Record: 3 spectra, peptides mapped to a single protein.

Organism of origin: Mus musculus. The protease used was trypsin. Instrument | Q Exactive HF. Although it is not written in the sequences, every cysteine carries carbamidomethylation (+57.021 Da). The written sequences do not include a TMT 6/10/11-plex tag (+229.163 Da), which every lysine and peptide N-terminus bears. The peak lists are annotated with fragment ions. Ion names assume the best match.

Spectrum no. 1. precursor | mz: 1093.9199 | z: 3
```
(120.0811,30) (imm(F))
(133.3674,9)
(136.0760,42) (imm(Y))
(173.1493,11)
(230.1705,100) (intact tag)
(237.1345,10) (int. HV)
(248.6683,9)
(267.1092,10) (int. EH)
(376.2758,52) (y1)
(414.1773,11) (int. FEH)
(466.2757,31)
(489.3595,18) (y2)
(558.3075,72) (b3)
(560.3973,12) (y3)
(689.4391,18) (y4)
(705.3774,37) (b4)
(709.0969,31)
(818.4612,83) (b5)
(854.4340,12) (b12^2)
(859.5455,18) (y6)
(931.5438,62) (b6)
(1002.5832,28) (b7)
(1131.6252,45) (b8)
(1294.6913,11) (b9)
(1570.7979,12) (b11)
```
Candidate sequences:
  NVDFLIAEYFEHVEEAVWAVEALK (99%)

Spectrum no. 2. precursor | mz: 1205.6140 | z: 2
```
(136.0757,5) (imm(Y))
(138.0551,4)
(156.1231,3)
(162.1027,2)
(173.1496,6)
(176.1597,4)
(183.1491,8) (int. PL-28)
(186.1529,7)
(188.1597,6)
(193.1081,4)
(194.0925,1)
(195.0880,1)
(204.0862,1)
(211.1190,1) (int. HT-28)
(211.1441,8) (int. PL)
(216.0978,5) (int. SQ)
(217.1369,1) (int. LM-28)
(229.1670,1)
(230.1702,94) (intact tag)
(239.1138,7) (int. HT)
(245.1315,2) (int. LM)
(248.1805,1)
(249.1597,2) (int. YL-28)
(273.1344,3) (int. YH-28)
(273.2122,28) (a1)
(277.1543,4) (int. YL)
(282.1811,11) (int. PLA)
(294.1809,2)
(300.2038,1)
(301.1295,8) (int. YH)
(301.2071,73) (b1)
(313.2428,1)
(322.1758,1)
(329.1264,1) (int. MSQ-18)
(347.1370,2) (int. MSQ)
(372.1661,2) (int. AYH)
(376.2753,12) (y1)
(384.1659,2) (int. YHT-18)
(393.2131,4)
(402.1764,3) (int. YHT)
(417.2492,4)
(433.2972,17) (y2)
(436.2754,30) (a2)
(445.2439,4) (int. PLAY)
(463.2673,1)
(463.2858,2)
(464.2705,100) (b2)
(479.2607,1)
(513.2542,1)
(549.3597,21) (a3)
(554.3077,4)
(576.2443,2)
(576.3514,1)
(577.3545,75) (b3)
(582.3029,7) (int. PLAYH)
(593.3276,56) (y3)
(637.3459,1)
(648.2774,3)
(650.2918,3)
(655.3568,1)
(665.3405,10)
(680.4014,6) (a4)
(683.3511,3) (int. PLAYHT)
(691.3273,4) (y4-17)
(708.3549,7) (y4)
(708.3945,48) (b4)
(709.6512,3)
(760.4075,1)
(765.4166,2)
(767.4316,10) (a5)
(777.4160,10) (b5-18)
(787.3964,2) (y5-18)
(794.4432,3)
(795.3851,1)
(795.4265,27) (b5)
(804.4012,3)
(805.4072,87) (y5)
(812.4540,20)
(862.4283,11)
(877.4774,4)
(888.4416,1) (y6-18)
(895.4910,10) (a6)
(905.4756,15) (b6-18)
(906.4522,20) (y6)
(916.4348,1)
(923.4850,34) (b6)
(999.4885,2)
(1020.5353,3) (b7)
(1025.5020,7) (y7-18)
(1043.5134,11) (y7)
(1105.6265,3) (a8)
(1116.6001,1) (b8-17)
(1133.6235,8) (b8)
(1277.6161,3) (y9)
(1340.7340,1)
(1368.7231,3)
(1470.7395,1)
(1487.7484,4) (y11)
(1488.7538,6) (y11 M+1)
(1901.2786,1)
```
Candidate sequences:
  AYLMSQPLAYHTPDCGK (99%)

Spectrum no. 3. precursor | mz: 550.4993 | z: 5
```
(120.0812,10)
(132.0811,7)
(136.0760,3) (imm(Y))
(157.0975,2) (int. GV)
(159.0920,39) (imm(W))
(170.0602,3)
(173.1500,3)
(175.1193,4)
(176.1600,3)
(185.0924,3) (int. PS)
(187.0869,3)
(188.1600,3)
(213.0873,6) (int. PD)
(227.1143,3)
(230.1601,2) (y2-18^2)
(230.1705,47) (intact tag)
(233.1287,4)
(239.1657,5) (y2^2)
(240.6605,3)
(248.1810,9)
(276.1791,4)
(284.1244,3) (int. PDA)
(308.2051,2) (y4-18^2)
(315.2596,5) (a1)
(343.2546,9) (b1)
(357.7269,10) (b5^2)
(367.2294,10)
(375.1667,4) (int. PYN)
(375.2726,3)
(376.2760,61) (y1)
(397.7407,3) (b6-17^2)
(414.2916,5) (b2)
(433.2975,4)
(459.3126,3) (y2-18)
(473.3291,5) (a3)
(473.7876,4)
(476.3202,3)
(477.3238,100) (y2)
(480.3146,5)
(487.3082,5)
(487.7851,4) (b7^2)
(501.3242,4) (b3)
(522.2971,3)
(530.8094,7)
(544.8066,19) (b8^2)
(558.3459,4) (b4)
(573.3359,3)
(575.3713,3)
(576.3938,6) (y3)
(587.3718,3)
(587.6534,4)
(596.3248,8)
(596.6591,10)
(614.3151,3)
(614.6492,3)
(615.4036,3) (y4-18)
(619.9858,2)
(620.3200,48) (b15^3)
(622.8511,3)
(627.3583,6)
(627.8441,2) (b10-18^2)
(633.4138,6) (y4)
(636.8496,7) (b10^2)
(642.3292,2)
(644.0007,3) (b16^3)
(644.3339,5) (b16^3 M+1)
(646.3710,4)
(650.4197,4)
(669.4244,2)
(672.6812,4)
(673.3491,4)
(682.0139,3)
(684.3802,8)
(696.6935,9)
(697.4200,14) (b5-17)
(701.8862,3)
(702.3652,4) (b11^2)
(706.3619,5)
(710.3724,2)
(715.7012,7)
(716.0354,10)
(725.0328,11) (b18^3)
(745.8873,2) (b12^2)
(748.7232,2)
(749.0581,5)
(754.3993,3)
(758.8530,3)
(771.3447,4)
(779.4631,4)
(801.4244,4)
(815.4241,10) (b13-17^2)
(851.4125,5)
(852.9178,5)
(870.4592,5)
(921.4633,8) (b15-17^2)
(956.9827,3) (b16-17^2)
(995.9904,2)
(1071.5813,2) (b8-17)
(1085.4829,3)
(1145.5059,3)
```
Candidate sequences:
  IASGRPYNPSMSRPDAWGVTK (99%)

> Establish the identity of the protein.
Betaine--homocysteine S-methyltransferase 1 (Bhmt, O35490).

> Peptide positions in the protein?
NVDFLIAEYFEHVEEAVWAVEALK (152-175), AYLMSQPLAYHTPDCGK (242-258), IASGRPYNPSMSRPDAWGVTK (357-377).

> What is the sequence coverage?
15% coverage, from 62 of 407 residues.